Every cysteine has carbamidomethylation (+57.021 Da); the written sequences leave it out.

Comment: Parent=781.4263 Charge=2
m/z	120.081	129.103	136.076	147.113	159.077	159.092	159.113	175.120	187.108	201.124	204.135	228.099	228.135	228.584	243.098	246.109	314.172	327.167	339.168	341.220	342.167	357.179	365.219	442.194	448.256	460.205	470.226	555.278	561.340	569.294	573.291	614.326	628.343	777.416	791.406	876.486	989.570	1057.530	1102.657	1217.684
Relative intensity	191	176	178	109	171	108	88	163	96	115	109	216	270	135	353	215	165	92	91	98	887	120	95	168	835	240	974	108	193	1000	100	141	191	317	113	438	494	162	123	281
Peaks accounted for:
120.081  immonium F
129.103  y1-H2O
147.113  y1
159.077  b2
187.108  y2-NH3
201.124  int(VT)
204.135  y2
228.099  b3-H2O
246.109  b3
327.167  b4-H2O
442.194  b5-H2O
448.256  y4
460.205  b5
555.278  b6-H2O
561.340  y5
573.291  b6
777.416  y7
876.486  y8
989.570  y9
1102.657  y10
1217.684  y11
Match: TGSVDIIVTDLPFGK
Probability: 99%
Mass error: -1.2 ppm | Protein match: tRNA (guanine(6)-N(2))-methyltransferase THUMP3 (THUMPD3, Q9BV44) | Residues: 397-411 | Species: Homo sapiens

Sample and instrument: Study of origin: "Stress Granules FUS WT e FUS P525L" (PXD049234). Species of origin: Homo sapiens. The sample: material: stress granule immunoprecipitate; genotype: FUS wild type; treatment: anti-GFP pull-down (GFP-G3BP1); stress: sodium arsenite 0.5 mM. Digestion: trypsin. Precursors were fragmented using HCD; instrument: Orbitrap Exploris 480.